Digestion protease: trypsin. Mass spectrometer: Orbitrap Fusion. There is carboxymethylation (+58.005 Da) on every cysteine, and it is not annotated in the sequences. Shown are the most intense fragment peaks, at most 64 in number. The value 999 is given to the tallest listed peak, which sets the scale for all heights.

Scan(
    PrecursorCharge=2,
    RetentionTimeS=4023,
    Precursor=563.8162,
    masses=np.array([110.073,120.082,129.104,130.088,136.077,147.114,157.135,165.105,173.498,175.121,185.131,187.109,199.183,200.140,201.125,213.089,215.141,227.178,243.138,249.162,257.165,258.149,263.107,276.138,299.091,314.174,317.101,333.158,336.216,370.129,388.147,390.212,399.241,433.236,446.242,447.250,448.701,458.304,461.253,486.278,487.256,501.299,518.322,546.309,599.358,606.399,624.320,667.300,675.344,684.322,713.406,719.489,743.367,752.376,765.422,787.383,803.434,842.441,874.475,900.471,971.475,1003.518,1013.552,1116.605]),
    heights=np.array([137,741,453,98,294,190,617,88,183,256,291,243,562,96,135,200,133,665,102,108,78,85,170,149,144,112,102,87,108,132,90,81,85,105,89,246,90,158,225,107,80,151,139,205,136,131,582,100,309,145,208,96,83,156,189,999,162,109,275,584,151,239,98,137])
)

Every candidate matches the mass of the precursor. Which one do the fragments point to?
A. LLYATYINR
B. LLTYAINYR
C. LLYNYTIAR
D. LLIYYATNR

Answer: D

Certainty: 99%
Labelled peaks: 175.121 -> y(1); 390.212 -> y(3); 461.253 -> y(4); 624.320 -> y(5); 787.383 -> y(6); 900.471 -> y(7); 1013.552 -> y(8); 227.178 -> b(2); 199.183 -> a(2); 136.077 -> imm(Y)
Probable second peptide in the scan: RIESLNEEIAFLKK, charge 3, m/z 563.99; its peaks: 147.114 -> y(1); 399.241 -> b(3); 599.358 -> b(5); 713.406 -> b(6); 719.489 -> y(6); 842.441 -> b(7)